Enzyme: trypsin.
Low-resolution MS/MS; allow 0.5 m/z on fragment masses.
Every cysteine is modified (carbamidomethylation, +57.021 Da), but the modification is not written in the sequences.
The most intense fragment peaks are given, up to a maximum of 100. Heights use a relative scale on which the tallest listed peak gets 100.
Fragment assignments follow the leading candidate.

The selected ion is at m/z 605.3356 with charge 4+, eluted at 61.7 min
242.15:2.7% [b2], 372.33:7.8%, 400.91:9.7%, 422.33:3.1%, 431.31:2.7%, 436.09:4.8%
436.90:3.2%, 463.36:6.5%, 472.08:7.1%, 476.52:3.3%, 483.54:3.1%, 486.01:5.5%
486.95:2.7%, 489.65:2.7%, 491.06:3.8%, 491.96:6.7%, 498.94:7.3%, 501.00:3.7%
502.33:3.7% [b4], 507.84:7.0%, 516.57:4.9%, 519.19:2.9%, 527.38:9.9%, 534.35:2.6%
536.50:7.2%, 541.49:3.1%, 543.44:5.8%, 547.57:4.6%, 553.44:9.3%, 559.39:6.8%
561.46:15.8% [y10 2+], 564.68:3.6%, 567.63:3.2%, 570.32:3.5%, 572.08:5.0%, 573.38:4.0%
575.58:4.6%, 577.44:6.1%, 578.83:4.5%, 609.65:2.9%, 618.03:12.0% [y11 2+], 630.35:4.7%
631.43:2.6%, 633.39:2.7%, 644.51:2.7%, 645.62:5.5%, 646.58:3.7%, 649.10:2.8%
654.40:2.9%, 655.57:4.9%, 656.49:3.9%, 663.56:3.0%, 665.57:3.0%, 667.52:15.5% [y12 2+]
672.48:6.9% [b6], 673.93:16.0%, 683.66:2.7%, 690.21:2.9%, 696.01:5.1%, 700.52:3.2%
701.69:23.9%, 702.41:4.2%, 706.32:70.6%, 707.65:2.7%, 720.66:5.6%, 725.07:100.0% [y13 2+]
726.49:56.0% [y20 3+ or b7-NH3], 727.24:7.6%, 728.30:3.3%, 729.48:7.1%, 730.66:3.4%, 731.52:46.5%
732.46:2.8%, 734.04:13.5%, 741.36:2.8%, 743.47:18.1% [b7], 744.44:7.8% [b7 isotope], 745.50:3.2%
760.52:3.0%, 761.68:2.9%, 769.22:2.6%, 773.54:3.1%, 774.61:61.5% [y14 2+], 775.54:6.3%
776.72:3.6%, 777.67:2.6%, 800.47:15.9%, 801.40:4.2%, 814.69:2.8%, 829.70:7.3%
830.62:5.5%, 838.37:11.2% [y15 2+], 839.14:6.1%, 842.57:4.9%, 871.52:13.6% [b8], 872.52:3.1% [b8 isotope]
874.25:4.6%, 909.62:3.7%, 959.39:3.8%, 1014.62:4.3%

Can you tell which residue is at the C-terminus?
That is lysine (K).

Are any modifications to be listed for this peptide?
No.

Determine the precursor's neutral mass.
2417.313 Da, obtained as 4 × (m/z − 1.00728).

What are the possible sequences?
LKPYVAAQVDVLPDTFTLGDKK [high, 99%]

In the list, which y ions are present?
y10, y11, y12, y13, y14 and y15.

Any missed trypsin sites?
1 in total, after K21.

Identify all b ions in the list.
b2, b4, b6, b7 and b8.

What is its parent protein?
Receptor-type tyrosine-protein phosphatase F (Ptprf, A2A8L5, Mus musculus), residues 1174 to 1195.